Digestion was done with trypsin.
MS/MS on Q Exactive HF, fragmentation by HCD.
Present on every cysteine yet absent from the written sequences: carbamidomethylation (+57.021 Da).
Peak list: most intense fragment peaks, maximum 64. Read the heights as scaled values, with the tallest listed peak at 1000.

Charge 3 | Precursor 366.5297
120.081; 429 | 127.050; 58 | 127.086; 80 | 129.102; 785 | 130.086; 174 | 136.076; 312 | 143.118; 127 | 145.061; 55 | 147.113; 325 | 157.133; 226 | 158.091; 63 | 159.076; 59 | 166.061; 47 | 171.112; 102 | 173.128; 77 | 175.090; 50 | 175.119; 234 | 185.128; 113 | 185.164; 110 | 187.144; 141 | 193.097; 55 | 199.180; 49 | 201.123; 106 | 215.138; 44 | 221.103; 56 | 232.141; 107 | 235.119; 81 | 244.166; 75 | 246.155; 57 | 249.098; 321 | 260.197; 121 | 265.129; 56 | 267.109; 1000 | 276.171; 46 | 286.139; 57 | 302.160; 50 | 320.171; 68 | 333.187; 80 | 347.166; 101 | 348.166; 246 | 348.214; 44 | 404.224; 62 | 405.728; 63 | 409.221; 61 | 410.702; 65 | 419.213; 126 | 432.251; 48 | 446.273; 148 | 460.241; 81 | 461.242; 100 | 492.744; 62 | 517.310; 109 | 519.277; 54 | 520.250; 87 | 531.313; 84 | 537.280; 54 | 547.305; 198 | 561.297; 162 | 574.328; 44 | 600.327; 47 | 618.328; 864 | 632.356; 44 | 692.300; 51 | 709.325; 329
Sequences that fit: {"LFKGDQYAR": "99%"}
Calculated monoisotopic mass: 1096.5665 Da | Matched intensity: 24% | Bonds covered: 8 of 8 | Measured neutral mass: 1096.567 Da | Residues whose order the peaks leave open: none
Explained peaks:
175.119: y1
246.155: y2
409.221: y3
537.280: y4
709.325: y6
419.213: y7 2+
492.744: y8 2+
446.273: b4
561.297: b5
158.091: y1-NH3
520.250: y4-NH3
692.300: y6-NH3
410.702: y7-NH3 2+
120.081: immonium F
136.076: immonium Y